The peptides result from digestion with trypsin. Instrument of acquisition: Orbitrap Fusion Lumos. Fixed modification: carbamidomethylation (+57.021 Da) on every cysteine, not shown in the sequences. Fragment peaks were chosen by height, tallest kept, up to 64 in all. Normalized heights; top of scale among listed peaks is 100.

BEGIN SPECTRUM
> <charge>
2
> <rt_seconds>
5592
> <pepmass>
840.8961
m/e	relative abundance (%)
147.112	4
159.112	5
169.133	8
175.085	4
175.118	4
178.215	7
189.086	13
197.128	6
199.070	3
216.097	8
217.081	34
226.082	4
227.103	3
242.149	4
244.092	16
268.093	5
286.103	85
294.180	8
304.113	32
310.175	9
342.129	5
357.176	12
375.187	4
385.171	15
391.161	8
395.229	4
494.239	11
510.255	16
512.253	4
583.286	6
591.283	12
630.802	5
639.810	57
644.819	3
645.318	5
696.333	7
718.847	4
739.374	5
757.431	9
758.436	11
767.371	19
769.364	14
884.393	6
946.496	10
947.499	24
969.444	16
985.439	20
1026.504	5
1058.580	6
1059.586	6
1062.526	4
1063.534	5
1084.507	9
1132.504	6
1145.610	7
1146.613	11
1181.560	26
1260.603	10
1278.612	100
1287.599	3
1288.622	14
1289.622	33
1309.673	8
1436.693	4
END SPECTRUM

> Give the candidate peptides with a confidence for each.
1. SESVPPVTDWAW(+15.99)YK	fairly confident, 90%

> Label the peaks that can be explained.
147.112 -> y1, 169.133 -> internal VP-CO, 189.086 -> a2, 197.128 -> internal VP, 199.070 -> b2-H2O, 217.081 -> b2, 286.103 -> b3-H2O, 294.180 -> internal VPP, 304.113 -> b3, 310.175 -> y2, 385.171 -> b4-H2O, 395.229 -> internal PPVT, 494.239 -> y3-H2O, 510.255 -> internal PPVTD, 512.253 -> y3, 583.286 -> y4, 591.283 -> y9^2, 630.802 -> y10-H2O^2, 639.810 -> y10^2, 696.333 -> internal PPVTDW, 769.364 -> y5, 884.393 -> y6, 985.439 -> y7, 1084.507 -> y8, 1181.560 -> y9, 1260.603 -> y10-H2O, 1278.612 -> y10